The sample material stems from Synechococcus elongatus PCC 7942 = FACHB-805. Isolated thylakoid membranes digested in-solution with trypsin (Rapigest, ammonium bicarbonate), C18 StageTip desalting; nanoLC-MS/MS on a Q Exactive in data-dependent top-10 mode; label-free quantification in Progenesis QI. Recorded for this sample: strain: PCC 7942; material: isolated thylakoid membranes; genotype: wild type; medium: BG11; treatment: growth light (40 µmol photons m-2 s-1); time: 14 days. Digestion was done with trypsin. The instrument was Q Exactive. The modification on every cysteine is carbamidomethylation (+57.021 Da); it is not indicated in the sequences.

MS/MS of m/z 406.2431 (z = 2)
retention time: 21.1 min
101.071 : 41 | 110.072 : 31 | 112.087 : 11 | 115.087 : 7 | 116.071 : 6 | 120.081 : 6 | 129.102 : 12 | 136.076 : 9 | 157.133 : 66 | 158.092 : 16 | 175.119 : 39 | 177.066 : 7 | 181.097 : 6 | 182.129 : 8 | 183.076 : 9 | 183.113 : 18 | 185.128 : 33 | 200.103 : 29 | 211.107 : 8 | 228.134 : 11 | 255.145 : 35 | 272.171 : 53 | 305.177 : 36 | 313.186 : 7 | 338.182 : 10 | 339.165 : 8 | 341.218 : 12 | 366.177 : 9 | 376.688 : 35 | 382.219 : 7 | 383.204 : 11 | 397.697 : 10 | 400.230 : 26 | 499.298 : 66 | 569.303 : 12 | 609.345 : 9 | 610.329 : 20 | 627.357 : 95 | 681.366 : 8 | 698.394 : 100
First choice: IAQVQPR
Assignment confidence: 99%
Lower-ranked matches: none
Intensity explained: 71%; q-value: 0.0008; From protein: Inner membrane protein-like (Synpcc7942_1617, Q31MS2); Location: 138-144; Species: Synechococcus elongatus; Measured neutral mass: 810.472 Da; Termini: one end was not made by the enzyme; Order taken from the database: none
Explained peaks: 101.071 (Q immonium), 112.087 (R-NH3 immonium), 157.133 (a2), 158.092 (y1-NH3), 175.119 (y1), 185.128 (b2), 200.103 (int(AQ)), 228.134 (int(QV)), 255.145 (y2-NH3), 272.171 (y2), 313.186 (b3), 382.219 (y3-H2O), 383.204 (y3-NH3), 400.230 (y3), 499.298 (y4), 610.329 (y5-NH3), 627.357 (y5), 681.366 (y6-NH3), 698.394 (y6)